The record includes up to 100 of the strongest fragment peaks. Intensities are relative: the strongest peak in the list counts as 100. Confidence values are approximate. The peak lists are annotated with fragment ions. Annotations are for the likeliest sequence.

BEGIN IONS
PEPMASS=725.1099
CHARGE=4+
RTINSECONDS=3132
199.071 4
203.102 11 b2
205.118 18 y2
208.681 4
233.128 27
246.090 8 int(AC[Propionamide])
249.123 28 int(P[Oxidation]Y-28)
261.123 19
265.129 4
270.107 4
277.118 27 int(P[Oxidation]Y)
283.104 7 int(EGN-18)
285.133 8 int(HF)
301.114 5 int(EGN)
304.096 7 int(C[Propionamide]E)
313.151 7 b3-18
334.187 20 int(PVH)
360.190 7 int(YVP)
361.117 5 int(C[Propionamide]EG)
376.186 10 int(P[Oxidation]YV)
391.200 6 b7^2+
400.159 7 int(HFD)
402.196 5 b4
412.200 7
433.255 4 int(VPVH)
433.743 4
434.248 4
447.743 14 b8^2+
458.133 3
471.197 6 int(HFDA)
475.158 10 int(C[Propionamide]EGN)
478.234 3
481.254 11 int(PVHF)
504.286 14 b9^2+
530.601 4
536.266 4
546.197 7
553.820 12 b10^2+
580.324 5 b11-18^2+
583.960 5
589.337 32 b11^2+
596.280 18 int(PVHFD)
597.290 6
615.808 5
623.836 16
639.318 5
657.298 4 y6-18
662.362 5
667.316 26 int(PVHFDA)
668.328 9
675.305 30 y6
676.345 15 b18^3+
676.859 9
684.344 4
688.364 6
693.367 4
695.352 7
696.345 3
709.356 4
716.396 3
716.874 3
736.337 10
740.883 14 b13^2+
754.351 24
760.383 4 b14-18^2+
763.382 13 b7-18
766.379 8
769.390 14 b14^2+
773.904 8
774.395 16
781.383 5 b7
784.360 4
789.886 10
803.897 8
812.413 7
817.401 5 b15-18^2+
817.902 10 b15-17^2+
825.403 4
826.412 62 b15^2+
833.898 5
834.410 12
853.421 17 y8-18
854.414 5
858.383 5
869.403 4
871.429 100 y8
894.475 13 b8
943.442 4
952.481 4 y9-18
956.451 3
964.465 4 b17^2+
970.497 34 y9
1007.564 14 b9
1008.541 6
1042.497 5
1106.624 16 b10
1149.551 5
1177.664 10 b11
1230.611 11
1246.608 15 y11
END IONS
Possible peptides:
1. TTQANKHIIVAC[Propionamide]EGNP[Oxidation]YVPVHFDASV (0.60)

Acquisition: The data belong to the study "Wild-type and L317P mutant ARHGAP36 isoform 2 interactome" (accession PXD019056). The origin of the sample is Mus musculus. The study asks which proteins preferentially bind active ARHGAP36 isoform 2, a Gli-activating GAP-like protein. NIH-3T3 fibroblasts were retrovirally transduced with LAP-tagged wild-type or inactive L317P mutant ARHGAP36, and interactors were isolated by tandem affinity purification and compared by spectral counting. Conditions of this sample: strain: NIH-3T3; material: fibroblast cells; treatment: retroviral transduction of ARHGAP36-LAP; time: 24 hours after transduction; medium: DMEM with 10% calf serum; extract: LAP tandem affinity purification (anti-GFP and S-protein beads), on-bead digest. Protease: trypsin.